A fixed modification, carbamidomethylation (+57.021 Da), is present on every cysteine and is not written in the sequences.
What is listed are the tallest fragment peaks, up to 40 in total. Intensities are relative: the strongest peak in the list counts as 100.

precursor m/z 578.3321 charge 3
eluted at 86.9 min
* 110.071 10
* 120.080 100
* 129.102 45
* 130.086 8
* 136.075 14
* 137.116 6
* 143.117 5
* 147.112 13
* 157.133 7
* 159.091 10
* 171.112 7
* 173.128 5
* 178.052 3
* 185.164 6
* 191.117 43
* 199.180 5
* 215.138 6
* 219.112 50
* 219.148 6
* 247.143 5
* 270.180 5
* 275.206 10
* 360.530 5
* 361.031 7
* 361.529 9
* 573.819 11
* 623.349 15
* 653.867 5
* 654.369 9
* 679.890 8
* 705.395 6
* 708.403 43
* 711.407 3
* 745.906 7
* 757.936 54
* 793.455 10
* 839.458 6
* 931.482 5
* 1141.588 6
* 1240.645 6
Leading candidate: FAVGIVIGRN[Deamidated]GEMIKK (almost certain, 99%)
Modifications: deamidation on N10
Precursor mass error: +2.3 ppm
Stretches of unproven order: I7-N10, G11-I14
Annotation: F immonium = 120.08 | y1-H2O = 129.10 | y1-NH3 = 130.09 | internal AV-CO = 143.12 | y1 = 147.11 | internal AV = 171.11 | a2 = 191.12 | b2 = 219.11 | internal VGI = 270.18 | y2 = 275.21 | y10 2+ = 573.82 | y11 2+ = 623.35 | y12 2+ = 679.89 | y6 = 705.40 | y13 2+ = 708.40 | y14 2+ = 757.94 | y15 2+ = 793.46

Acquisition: Sample source (organism): Homo sapiens. A method paper presenting a Bayesian model for differential expression in labelling-based quantitative proteomics, which analyses peptide-level ratios. These runs belong to a benchmark in which the UPS1 standard protein mixture was spiked in at different amounts, so the differential expression states are known. Conditions of this sample: material: UPS1 protein standard spike-in; dose: 100 fmol UPS1; method: Q Exactive shotgun LC-MS/MS. Protein cleavage by trypsin. Fragmentation technique: HCD.